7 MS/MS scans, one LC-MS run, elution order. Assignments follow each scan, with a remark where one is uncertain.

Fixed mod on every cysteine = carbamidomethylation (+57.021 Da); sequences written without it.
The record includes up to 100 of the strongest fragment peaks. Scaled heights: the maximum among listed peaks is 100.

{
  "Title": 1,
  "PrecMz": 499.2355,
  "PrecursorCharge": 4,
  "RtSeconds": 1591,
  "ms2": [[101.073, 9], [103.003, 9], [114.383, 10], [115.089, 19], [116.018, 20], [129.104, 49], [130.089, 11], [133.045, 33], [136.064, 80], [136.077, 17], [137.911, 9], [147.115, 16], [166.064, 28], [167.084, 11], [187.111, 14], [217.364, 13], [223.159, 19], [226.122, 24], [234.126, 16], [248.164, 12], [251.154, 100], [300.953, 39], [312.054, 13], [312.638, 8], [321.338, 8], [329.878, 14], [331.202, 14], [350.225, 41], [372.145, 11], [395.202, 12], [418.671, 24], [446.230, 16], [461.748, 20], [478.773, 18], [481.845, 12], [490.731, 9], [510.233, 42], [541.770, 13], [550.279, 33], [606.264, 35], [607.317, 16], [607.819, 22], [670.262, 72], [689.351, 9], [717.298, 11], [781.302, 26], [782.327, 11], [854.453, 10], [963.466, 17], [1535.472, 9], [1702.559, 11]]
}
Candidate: IHVYSKPNCPQCDM[Oxidation]TK
Estimated probability: 0.90
Error: +13.7 ppm
Explained intensity: 53%
Backbone bonds with an ion: 8 of 15
Assigned peaks: [(101.073, "Imm-Q"), (129.104, "y1-H2O"), (130.089, "y1-NH3"), (133.045, "Imm-C(cam)"), (136.077, "Imm-Y"), (147.115, "y1"), (223.159, "a2"), (248.164, "y2"), (251.154, "b2"), (331.202, "y3-CH4SO"), (350.225, "b3"), (395.202, "y3"), (446.230, "y4-CH4SO"), (461.748, "b8-NH3²⁺"), (510.233, "y4"), (541.770, "b9-NH3²⁺"), (550.279, "b9²⁺"), (606.264, "y5-CH4SO"), (670.262, "y5"), (781.302, "y6-NH3")]

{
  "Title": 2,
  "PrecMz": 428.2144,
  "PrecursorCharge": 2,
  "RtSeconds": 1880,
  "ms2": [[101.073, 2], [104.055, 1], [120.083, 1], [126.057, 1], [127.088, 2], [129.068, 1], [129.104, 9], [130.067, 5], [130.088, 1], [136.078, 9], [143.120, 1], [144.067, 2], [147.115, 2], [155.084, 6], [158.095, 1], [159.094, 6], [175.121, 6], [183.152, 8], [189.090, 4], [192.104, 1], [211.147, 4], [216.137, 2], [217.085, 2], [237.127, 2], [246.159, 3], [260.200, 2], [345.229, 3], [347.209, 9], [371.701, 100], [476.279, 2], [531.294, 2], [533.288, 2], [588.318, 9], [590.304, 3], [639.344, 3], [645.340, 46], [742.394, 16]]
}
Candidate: DTYTDIK
Estimated probability: 0.90
Error: +14.1 ppm
Explained intensity: 12%
Backbone bonds with an ion: 4 of 6
Assigned peaks: [(129.104, "y1-H2O"), (130.088, "y1-NH3"), (136.078, "Imm-Y"), (147.115, "y1"), (189.090, "a2"), (217.085, "b2"), (260.200, "y2"), (476.279, "y4"), (639.344, "y5")]
Another precursor seems to contribute: LPGGGEGIR [z=2] - y1 175.121, b2 211.147, y3 345.229, y5 531.294, y6 588.318, y7 645.340, y8 742.394

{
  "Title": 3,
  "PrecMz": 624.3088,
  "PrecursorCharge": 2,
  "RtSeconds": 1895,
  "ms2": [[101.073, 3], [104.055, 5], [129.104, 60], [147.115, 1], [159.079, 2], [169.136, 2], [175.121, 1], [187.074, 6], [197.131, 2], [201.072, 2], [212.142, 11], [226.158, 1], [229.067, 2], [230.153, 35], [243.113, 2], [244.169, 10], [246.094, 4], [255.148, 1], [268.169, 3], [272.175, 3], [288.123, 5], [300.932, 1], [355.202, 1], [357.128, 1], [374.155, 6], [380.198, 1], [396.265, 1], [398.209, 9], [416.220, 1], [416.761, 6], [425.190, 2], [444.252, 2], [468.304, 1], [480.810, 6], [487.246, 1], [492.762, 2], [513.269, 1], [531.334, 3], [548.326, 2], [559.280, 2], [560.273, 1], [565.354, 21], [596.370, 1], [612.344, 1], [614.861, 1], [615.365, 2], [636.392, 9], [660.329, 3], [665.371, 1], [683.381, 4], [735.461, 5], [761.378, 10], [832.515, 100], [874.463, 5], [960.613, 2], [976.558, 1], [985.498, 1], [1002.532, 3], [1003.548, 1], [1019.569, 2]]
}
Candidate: MNQITTDAEPK
Estimated probability: 0.90
Error: +13.4 ppm
Explained intensity: 32%
Backbone bonds with an ion: 8 of 10
Assigned peaks: [(101.073, "Imm-Q"), (104.055, "Imm-M"), (129.104, "y1-H2O"), (147.115, "y1"), (226.158, "y2-H2O"), (229.067, "b2-NH3"), (244.169, "y2"), (246.094, "b2"), (355.202, "y3-H2O"), (357.128, "b3-NH3"), (374.155, "b3"), (444.252, "y4"), (492.762, "y9-H2O²⁺"), (559.280, "y5"), (660.329, "y6"), (761.378, "y7"), (874.463, "y8"), (985.498, "y9-NH3"), (1002.532, "y9")]
Another precursor seems to contribute: GETKPVAPPVPR [z=2] - y1 175.121, b2 187.074, y2 272.175, b3 288.123, b4 416.220, y5 565.354, b6 612.344, y6 636.392, b7 683.381, y7 735.461, y8 832.515, y9 960.613, b10 976.558

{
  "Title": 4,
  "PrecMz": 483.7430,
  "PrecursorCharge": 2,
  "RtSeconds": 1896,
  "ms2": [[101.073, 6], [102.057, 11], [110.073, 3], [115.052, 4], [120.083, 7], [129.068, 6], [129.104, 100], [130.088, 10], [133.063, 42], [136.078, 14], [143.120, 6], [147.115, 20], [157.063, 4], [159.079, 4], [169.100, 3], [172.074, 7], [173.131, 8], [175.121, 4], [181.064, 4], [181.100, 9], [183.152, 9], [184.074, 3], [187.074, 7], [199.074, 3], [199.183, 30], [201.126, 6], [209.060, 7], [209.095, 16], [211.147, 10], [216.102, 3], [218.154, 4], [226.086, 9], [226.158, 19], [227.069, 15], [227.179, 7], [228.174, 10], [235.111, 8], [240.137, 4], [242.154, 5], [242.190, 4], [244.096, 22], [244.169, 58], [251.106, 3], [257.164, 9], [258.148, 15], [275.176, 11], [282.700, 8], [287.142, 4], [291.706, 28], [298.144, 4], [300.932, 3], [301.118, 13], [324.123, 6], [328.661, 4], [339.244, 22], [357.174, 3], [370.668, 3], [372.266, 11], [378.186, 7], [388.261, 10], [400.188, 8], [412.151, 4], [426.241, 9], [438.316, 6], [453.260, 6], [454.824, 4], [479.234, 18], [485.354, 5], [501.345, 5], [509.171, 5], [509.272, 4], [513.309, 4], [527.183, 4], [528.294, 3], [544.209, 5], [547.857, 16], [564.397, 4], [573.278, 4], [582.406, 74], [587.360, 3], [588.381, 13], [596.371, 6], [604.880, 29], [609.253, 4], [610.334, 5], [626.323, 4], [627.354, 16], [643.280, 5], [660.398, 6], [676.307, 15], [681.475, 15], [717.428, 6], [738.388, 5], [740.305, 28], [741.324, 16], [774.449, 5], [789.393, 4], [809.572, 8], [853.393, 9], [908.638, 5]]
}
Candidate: IIMM[Oxidation]DAEK
Estimated probability: 0.80
Close rivals: IIM[Oxidation]MDAEK [0.10]
Assigned peaks, taking the likeliest candidate: [(102.057, "Imm-E"), (129.104, "y1-H2O"), (130.088, "y1-NH3"), (147.115, "y1"), (199.183, "a2"), (227.179, "b2"), (258.148, "y2-H2O"), (676.307, "y6-CH4SO"), (740.305, "y6"), (789.393, "y7-CH4SO"), (853.393, "y7")]
Another precursor seems to contribute: KPAEM[Oxidation]TGESLIQK [z=3] - b2 226.158, y2 275.176, y3 388.261, b4 426.241, y4 501.345, b5 573.278, y5 588.381, y6 717.428, y7 774.449

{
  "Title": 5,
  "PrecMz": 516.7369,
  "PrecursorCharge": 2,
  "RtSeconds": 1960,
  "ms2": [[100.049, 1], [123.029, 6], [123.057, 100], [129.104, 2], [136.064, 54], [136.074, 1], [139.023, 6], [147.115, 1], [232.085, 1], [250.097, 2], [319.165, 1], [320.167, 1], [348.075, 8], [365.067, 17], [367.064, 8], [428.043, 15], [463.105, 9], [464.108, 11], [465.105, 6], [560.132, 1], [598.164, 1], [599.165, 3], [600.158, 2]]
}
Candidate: ESEETFYK
Estimated probability: 0.60
Assigned peaks: [(136.074, "Imm-Y"), (147.115, "y1")]

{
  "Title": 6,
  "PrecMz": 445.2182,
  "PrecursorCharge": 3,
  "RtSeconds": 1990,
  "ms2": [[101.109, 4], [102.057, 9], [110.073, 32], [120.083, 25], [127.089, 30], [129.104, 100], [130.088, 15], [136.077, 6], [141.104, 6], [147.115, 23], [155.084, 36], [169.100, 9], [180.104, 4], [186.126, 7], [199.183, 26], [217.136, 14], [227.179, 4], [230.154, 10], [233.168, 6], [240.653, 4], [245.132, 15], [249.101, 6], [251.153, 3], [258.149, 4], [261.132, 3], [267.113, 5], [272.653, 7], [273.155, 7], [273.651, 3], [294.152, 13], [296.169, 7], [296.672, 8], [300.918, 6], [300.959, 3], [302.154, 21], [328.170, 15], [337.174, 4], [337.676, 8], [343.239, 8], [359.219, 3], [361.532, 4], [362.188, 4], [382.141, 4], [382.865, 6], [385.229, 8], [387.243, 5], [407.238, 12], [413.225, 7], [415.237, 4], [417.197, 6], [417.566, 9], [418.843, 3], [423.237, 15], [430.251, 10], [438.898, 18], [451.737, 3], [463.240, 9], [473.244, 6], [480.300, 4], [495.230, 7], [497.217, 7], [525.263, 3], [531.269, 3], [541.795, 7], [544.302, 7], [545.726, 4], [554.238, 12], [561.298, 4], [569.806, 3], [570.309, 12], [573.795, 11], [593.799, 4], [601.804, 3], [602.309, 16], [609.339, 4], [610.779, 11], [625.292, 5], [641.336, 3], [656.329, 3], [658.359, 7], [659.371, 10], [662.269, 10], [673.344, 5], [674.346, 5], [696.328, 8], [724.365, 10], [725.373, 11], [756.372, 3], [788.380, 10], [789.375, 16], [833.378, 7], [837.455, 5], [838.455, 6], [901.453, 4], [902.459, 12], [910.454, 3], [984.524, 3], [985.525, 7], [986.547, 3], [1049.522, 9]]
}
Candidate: LLNCHASDFEK
Estimated probability: 0.99
Error: +14.6 ppm
Explained intensity: 34%
Backbone bonds with an ion: 8 of 10
Assigned peaks: [(101.109, "Imm-K"), (102.057, "Imm-E"), (110.073, "Imm-H"), (120.083, "Imm-F"), (129.104, "y1-H2O"), (130.088, "y1-NH3"), (147.115, "y1"), (199.183, "a2"), (227.179, "b2"), (258.149, "y2-H2O"), (417.197, "y7²⁺"), (423.237, "y3"), (497.217, "y8²⁺"), (545.726, "y9-NH3²⁺"), (554.238, "y9²⁺"), (610.779, "y10²⁺"), (625.292, "y5"), (696.328, "y6"), (833.378, "y7")]
Another precursor seems to contribute: KGPFIDEHLM[Oxidation]K [z=3] - b2 186.126, y2 294.152, y3 407.238, b4 430.251, y4 544.302, y5 673.344, y7 901.453

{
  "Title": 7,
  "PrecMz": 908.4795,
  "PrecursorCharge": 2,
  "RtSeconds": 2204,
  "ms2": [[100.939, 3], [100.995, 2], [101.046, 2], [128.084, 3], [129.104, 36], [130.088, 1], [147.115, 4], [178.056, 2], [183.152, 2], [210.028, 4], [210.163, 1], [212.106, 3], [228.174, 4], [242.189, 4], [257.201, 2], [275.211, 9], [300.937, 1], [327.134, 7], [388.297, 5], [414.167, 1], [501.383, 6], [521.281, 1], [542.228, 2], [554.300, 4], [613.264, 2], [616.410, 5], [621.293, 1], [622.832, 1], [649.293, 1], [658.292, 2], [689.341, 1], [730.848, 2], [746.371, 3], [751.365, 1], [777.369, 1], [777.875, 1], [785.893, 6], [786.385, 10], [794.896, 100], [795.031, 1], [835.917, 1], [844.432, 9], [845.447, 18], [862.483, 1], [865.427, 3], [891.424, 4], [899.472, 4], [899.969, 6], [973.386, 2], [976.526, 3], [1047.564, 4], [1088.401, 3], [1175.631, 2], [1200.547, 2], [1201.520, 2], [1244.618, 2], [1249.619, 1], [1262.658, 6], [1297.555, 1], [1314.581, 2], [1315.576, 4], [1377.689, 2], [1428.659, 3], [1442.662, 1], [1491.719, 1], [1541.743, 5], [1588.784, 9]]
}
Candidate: KVPNDSQANMDDILKK
Estimated probability: 0.99
Error: +13.6 ppm
Explained intensity: 81%
Backbone bonds with an ion: 14 of 15
Assigned peaks: [(129.104, "y1-H2O"), (130.088, "y1-NH3"), (147.115, "y1"), (210.163, "b2-H2O"), (212.106, "PN internal"), (228.174, "b2"), (242.189, "LK internal"), (257.201, "y2-H2O"), (275.211, "y2"), (327.134, "PND internal"), (388.297, "y3"), (414.167, "PNDS internal"), (501.383, "y4"), (542.228, "PNDSQ internal"), (554.300, "b5"), (613.264, "PNDSQA internal"), (616.410, "y5"), (622.832, "y11-H2O²⁺"), (658.292, "b12²⁺"), (689.341, "y12²⁺"), (746.371, "y13²⁺"), (785.893, "y14-H2O²⁺"), (786.385, "y14-NH3²⁺"), (794.896, "y14²⁺"), (835.917, "y15-NH3²⁺"), (844.432, "y15²⁺"), (862.483, "y7"), (899.472, "p-H2O²⁺"), (899.969, "p-NH3²⁺"), (976.526, "y8"), (1047.564, "y9"), (1175.631, "y10"), (1200.547, "b11"), (1262.658, "y11"), (1297.555, "b12-H2O"), (1315.576, "b12"), (1377.689, "y12"), (1428.659, "b13"), (1491.719, "y13"), (1541.743, "b14"), (1588.784, "y14")]

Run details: Recorded for this sample: material: bacterial cells; medium: meat simulation medium; time: exponential growth phase. Protease for the digest: trypsin. Instrument: Q Exactive HF-X, HCD.